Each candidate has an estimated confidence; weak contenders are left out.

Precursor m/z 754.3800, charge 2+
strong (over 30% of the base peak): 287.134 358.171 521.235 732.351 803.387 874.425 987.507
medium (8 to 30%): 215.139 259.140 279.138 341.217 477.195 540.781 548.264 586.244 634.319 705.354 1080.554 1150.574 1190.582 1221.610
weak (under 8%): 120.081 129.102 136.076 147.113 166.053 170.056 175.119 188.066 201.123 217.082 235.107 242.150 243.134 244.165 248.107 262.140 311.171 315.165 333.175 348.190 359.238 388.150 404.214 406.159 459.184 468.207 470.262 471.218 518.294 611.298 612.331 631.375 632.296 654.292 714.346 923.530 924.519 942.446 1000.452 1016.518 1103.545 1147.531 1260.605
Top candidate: [Carbamyl]-SGVAYIAAPSGSAADK 90%
Mods: carbamylation on the N-terminus
Molecular formula: C64H102N18O24
Calculated mass: 1506.7314 Da
Intensity explained: 71%
Cleavages seen: 12 of 15
From protein: Bifunctional purine biosynthesis protein ATIC (ATIC, P31939)
Stretches of unproven order: S1-G2, P9-S10, G11-S12
Peaks accounted for:
y1 147.11
y2 262.14
y3 333.18
y4 404.21
y6 548.26
y8 732.35
y9 803.39
y10 874.43
y11 987.51
y12 1150.57
y13 1221.61
b2 188.07
b3 287.13
b4 358.17
b5 521.24
b6 634.32
b7 705.35
y1-H2O 129.10
y3-H2O 315.17
y8-H2O 714.35
b2-H2O 170.06
a3 259.14
AY internal 235.11
AYI internal 348.19
PSGSAA internal 471.22
imm. Y 136.08

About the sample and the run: The sample comes from Homo sapiens. Digestion protease: trypsin. Fragmented using HCD.